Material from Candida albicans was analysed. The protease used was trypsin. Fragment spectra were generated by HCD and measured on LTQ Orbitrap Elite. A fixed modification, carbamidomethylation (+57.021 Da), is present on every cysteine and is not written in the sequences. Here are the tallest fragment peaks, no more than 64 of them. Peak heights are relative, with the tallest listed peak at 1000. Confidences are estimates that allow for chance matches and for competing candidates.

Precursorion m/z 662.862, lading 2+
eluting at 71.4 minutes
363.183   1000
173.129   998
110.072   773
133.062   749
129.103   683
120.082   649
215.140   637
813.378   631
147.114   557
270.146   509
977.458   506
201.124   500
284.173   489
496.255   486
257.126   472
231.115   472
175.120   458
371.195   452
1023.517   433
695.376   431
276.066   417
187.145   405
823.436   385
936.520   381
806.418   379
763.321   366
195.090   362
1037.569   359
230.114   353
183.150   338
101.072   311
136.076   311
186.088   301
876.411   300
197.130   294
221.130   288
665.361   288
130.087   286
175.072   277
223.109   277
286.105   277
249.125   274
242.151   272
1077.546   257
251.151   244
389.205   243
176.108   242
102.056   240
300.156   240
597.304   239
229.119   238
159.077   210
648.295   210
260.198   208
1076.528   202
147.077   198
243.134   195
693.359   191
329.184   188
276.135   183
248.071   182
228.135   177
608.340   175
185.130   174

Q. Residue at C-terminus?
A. Residue: lysine (K).

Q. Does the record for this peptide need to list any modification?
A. No modification to report.

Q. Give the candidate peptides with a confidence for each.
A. SSLTLQSANYIK [99%]

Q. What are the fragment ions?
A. imm Q (101.072); y1-H2O (129.103); y1-NH3 (130.087); imm Y (136.076); a2 (147.077); y1 (147.114); b2 (175.072); y2 (260.198); b3-H2O (270.146); int. LQS (329.184); b4-H2O (371.195); b4 (389.205); y5 (608.340); y6 (695.376); y7 (823.436); y8 (936.520); y9 (1037.569)
Looks chimeric with: DCTQVEINPLSETPDHK [z=3] - b2 (276.066); y2 (284.173); y4 (496.255); y5 (597.304); y7 (813.378); y9 (1023.517)